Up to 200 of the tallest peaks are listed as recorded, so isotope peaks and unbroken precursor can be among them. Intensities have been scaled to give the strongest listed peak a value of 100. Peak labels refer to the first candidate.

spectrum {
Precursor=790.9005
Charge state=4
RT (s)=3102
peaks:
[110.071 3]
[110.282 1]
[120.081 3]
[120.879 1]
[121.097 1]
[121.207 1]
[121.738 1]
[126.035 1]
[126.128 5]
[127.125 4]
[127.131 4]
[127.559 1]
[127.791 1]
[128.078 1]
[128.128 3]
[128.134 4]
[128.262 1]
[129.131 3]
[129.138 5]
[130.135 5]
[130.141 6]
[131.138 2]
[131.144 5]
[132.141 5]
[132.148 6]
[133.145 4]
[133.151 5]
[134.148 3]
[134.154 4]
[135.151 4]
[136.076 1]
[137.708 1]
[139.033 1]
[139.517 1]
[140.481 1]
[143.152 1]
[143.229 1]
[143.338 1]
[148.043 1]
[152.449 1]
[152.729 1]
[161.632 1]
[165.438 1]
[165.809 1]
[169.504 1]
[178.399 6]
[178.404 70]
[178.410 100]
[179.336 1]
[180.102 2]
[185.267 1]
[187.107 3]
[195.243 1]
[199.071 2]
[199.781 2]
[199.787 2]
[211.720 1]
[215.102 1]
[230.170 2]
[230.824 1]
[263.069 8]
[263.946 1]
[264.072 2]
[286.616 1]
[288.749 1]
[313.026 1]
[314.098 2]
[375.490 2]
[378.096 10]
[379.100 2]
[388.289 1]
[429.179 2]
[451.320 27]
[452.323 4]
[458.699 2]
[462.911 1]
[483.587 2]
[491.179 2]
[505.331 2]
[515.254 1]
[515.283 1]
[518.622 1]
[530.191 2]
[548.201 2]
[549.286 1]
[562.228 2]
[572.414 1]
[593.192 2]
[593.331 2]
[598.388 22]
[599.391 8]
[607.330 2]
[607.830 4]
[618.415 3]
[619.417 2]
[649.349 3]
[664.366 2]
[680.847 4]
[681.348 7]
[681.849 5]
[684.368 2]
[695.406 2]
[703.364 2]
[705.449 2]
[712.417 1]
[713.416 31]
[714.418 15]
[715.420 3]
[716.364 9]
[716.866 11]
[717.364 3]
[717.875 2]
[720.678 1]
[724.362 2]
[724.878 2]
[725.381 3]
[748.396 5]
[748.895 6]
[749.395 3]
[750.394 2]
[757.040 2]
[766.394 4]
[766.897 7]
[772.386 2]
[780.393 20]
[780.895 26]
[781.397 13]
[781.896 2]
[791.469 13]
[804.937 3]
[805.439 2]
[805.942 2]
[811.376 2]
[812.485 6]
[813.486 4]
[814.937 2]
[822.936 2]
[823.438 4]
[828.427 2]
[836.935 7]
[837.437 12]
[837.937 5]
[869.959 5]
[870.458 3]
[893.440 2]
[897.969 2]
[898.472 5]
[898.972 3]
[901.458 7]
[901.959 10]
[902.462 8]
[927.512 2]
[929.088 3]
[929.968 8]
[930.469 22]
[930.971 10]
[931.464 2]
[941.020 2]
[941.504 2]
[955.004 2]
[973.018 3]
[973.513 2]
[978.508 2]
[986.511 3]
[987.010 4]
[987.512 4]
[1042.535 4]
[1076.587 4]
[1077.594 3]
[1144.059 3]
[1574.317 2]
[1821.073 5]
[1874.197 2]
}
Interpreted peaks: {"713.416": "y3", "451.320": "y1", "780.895": "b12^2+ M+1", "598.388": "y2", "780.393": "b12^2+", "714.418": "y3 M+1", "781.397": "b12^2+ M+2", "837.437": "b13^2+ M+1", "716.866": "b11^2+ M+1", "901.959": "b14^2+ M+1", "378.096": "int M(+15.99)DD", "716.364": "b11^2+", "929.968": "b15^2+", "599.391": "y2 M+1", "902.462": "b14^2+ M+2", "901.458": "b14^2+", "836.935": "b13^2+", "130.141": "reporter ion", "812.485": "y4", "132.148": "reporter ion", "129.138": "reporter ion", "131.144": "reporter ion", "126.128": "reporter ion", "130.135": "reporter ion", "837.937": "b13^2+ M+2", "132.141": "reporter ion", "133.151": "reporter ion", "133.145": "reporter ion", "813.486": "y4 M+1", "127.131": "reporter ion", "680.847": "b10^2+", "127.125": "reporter ion", "987.010": "b16^2+ M+1", "1042.535": "y6", "128.134": "reporter ion", "1076.587": "b8", "987.512": "b16^2+ M+2", "135.151": "reporter ion", "134.154": "reporter ion", "452.323": "y1 M+1", "129.131": "reporter ion", "120.081": "Imm-F", "134.148": "reporter ion", "128.128": "reporter ion", "618.415": "b3", "715.420": "y3 M+2", "986.511": "b16^2+", "717.364": "b11^2+ M+2", "110.071": "Imm-H", "1077.594": "b8 M+1", "607.330": "b9^2+", "828.427": "b13-NH3^2+", "131.138": "reporter ion", "781.896": "b12^2+ M+3", "695.406": "y3-H2O", "505.331": "b2", "705.449": "b4", "927.512": "y5", "379.100": "int M(+15.99)DD M+1", "491.179": "int LM(+15.99)DD", "619.417": "b3 M+1"}
Matches:
#1 (+304.21)-TVLSANADHM(+15.99)AQIEGLM(+15.99)DDVDFK(+304.21) (confident)
PTMs: a TMTpro tag on the N-terminus, oxidation on M10, oxidation on M17 and a TMTpro tag on K23 | Elemental formula: C123[13C]14H220N30[15N]4O46S2 | Calculated mass: 3159.5713 Da | Mass error: +0.5 ppm | Explained intensity: 48% | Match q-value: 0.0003 | Protein match: Hypoxia up-regulated protein 1 (HYOU1, Q9Y4L1) | Residues: 318-340 | Precursor neutral mass: 3159.573 Da | Stretches of unproven order: T1-V2, A5-D8

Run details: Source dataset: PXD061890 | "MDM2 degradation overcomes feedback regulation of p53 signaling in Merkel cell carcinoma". Taxonomy: Homo sapiens. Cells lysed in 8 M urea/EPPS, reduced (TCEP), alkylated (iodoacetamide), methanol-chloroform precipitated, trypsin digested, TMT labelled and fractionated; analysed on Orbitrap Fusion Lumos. The digesting enzyme was trypsin. Note that the data were acquired on Orbitrap Fusion Lumos with HCD fragmentation.